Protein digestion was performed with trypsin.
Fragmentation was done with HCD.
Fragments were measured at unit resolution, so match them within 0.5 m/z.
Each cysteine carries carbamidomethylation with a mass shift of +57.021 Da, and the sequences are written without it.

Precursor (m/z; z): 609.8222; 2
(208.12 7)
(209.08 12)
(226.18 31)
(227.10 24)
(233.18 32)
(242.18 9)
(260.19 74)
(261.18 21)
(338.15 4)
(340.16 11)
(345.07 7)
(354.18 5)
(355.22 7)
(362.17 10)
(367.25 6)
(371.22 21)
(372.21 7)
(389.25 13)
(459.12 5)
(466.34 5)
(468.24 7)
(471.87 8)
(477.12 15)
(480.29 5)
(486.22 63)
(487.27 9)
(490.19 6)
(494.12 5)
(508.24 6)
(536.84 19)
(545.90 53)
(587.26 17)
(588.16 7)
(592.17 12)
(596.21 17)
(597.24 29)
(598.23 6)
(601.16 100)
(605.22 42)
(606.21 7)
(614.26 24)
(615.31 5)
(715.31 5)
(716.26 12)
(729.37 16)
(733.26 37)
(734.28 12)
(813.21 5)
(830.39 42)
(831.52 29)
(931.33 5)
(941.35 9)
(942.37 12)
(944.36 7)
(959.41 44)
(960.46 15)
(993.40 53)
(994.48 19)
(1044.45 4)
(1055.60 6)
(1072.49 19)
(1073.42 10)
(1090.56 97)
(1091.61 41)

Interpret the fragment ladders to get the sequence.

A neutral mass of 1217.630 Da follows from the precursor at m/z 609.8222 with charge 2+.

y fragments, read from the C-terminus, starting with one water and one proton (19.018):
y2 260.19: +241.17 = a gap consistent with K/Q + L/I
y4 486.22: +226.03 = a gap consistent with E + P, or L/I + L/I
y5 614.26: +128.04 = K/Q
y6 729.37: +115.11 = D
y7 830.39: +101.02 = T
y8 993.40: +163.01 = Y
y9 1090.56: +97.16 = P
Last y ion to whole peptide (MH+): 128.08 = K/Q

b ladder, read from the N-terminal end, beginning with a proton (1.007):
b2 226.18: +225.17 = a gap consistent with K/Q + P
b4 490.19: +264.01 = a gap consistent with T + Y
b5 605.22: +115.03 = D
b6 733.26: +128.04 = K/Q
b8 959.41: +226.15 = a gap consistent with E + P, or L/I + L/I
b9 1072.49: +113.08 = L/I
Subtract the last b ion from the whole peptide (MH+, less water): 128.14 = K/Q

Together the steps give (K/Q)PYTD(K/Q)<gap 226.15>L(K/Q), with each open stretch written as its mass. Mass does not tell L from I, so L stands for either.

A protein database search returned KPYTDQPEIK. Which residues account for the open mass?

Gap 226.15 -> PE (226.095)
Peptide mass: 1217.629 Da (calculated).

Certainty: 0.99
Labelled peaks:
b2-H2O: 208.12
b2-NH3: 209.08
b2: 226.18
y2-H2O: 242.18
y2: 260.19
y3-H2O or b3-H2O: 371.22
y3 or b3: 389.25
y4-H2O: 468.24
y4: 486.22
y4 isotope: 487.27
b4: 490.19
b9++ or y9-H2O++: 536.84
y9++: 545.90
b5-H2O: 587.26
y5-H2O: 596.21
y5-NH3: 597.24
y5-NH3 isotope: 598.23
prec-H2O++: 601.16
b5: 605.22
b5 isotope: 606.21
y5: 614.26
y5 isotope: 615.31
b6-H2O: 715.31
b6-NH3: 716.26
y6: 729.37
b6: 733.26
b6 isotope: 734.28
y7: 830.39
y7 isotope: 831.52
a8: 931.33
b8-H2O: 941.35
b8-NH3: 942.37
b8: 959.41
b8 isotope: 960.46
y8: 993.40
y8 isotope: 994.48
a9: 1044.45
b9-NH3: 1055.60
b9: 1072.49
b9 isotope: 1073.42
y9: 1090.56
y9 isotope: 1091.61